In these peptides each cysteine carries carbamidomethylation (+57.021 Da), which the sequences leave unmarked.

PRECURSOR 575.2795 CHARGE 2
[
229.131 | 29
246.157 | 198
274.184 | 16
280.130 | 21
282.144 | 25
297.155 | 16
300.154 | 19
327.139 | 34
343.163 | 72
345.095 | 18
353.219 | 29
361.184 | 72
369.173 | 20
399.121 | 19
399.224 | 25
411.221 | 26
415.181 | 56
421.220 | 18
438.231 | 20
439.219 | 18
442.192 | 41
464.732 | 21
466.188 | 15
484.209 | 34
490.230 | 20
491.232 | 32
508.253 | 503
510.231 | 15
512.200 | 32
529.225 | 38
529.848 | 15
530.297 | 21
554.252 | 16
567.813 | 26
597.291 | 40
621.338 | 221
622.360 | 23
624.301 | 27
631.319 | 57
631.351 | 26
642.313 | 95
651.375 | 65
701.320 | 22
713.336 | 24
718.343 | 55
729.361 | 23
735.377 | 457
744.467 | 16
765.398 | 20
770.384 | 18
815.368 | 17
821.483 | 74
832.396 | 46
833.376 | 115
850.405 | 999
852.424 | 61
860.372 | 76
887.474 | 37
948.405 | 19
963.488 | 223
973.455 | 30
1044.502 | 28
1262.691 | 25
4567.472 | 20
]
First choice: DALDNIFDAR 99%
Precursor mass error: -1.5 ppm; Bond coverage: 7 of 9; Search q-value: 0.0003; Order taken from the database: D1-A2, A9-R10
Ion assignments:
246.157,y2
361.184,y3
508.253,y4
621.338,y5
735.377,y6
850.405,y7
963.488,y8
300.154,b3
415.181,b4
529.225,b5
642.313,b6
229.131,y2-NH3
491.232,y4-NH3
718.343,y6-NH3
832.396,y7-H2O
833.376,y7-NH3
282.144,b3-H2O
512.200,b5-NH3
624.301,b6-H2O
343.163,internal LDN
490.230,internal DNIF

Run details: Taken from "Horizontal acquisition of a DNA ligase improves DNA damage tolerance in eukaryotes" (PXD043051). This one is from Adineta vaga. Recorded for this sample: material: whole animal soluble protein extract. Proteolytic enzyme: trypsin. These spectra were measured on timsTOF Pro.